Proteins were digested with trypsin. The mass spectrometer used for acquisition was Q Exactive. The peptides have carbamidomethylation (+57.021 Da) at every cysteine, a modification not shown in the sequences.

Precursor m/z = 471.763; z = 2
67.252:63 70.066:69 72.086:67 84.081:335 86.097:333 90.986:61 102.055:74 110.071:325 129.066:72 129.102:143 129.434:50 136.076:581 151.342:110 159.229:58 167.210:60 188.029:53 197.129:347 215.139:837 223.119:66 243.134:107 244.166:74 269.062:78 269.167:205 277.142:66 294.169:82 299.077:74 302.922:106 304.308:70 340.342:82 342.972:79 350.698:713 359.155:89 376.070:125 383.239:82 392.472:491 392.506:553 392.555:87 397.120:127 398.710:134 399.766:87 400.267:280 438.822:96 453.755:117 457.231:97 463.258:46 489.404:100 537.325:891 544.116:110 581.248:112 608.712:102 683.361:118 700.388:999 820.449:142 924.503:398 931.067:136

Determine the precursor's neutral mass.
(m/z − 1.00728) × 2 = 941.511 Da.

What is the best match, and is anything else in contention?
1. EIYHRPK (99%)

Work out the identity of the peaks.
70.07 is immonium P, 84.08 is immonium K-NH3, 86.10 is immonium L/I, 102.06 is a(1), 110.07 is immonium H, 129.10 is y(1)-H2O, 136.08 is immonium Y, 215.14 is a(2), 243.13 is b(2), 244.17 is y(2), 269.17 is y(4)^2, 294.17 is internal HR, 350.70 is y(5)^2, 383.24 is y(3)-NH3, 398.71 is b(6)^2, 400.27 is y(3), 457.23 is internal YHR, 537.33 is y(4), 683.36 is y(5)-NH3, 700.39 is y(5)

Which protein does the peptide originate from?
ABC transporter ATP-binding protein (FUT82_08715, A0AAE6M7N5, Treponema phagedenis), residues 220 to 226; number of other genes with the same peptide: 1.

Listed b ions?
b2 and b6.

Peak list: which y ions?
y2, y3, y4 and y5.